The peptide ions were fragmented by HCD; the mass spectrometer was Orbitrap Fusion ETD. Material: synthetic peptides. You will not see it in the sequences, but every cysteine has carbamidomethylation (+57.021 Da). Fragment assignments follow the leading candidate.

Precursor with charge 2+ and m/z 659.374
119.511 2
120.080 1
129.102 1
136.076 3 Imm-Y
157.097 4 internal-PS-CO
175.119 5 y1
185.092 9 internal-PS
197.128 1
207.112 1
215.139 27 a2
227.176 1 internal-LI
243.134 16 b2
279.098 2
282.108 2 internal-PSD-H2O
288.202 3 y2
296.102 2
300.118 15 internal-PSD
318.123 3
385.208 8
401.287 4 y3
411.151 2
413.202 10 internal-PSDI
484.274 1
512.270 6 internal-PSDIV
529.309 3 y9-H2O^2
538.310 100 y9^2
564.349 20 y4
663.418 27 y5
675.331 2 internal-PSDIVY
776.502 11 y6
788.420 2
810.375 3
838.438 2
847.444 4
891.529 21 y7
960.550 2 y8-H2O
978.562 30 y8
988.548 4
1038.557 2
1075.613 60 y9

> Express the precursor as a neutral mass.
Using (m/z − 1.00728) × 2, the mass is 1316.733 Da.

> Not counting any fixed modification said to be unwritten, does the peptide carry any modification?
None.

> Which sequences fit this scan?
  LEPSDIVYLIR - 99%

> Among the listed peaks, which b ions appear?
b2.